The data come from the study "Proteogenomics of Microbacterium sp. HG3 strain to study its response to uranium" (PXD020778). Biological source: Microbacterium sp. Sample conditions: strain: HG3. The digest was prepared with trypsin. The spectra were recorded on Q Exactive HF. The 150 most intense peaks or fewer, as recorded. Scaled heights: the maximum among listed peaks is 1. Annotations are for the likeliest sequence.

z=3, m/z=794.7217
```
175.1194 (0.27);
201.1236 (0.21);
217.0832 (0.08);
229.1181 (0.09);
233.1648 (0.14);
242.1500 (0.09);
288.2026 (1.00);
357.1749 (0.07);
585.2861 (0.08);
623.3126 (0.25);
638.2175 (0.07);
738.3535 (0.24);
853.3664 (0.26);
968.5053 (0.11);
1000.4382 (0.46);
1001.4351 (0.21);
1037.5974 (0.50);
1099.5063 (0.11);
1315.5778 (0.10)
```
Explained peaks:
- 175.1194: y(1)
- 201.1236: a(2)
- 217.0832: int. SE
- 229.1181: b(2)
- 242.1500: int. LQ
- 288.2026: y(2)
- 357.1749: b(3)
- 585.2861: b(5)
- 623.3126: y(5)
- 853.3664: y(7)
- 968.5053: b(9)
- 1000.4382: y(8)
- 1001.4351: y(8) M+1
- 1099.5063: y(9)
- 1315.5778: y(11)
Call: VEQEVLQAAVSEVFDDGYDIR [99%]
Formula: C104H160N26O38
Calculated monoisotopic mass: 2381.1387 Da
Precursor mass error: +1.9 ppm